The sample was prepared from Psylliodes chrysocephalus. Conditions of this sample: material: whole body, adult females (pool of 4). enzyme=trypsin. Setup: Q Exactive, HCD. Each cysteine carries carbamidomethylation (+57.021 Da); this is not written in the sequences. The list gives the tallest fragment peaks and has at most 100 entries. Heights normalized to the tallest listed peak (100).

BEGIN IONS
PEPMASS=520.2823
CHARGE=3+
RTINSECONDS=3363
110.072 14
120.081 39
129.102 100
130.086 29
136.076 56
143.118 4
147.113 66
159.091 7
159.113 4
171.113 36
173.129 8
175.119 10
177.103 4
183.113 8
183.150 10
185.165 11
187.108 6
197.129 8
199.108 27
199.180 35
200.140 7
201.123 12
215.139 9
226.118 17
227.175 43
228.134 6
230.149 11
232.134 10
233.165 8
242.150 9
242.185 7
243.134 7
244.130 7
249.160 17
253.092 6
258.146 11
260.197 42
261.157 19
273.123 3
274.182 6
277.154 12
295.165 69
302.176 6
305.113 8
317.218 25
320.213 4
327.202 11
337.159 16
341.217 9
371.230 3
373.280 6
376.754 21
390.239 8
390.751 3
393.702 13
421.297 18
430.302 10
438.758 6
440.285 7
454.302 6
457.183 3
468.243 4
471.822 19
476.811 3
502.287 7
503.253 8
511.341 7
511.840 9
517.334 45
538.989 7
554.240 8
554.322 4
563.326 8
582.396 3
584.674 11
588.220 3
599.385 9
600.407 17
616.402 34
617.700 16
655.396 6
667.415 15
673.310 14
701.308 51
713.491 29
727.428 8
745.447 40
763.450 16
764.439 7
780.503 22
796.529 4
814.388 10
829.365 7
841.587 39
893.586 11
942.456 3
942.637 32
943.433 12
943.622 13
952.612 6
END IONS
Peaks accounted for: 147.11 = y1+ +K; 260.20 = y2+ +L; 317.22 = y3+ +G; 159.11 = y3++; 430.30 = y4+ +L; 517.33 = y5+ +S; 616.40 = y6+ +V; 745.45 = y7+ +E; 554.24 = b5+; 701.31 = b6+ +F; 814.39 = b7+ +I; 943.43 = b8+ +E; 129.10 = y1-H2O+; 130.09 = y1-NH3+; 242.19 = y2-H2O+; 727.43 = y7-H2O+; 673.31 = a6+; 258.15 = SLG internal; 371.23 = SLGL internal; 457.18 = HDGF internal; 110.07 = H immonium; 120.08 = F immonium
Ranking:
#1 LMHDGFIEVSLGLK: 0.99
Modified residues: none
Molecular formula: C71H115N17O20S
Calculated monoisotopic mass: 1557.8225 Da
Protein match: Cytochrome P450 (PSYICH_LOCUS2477, A0A9P0CK57)
Protein's organism: Psylliodes chrysocephalus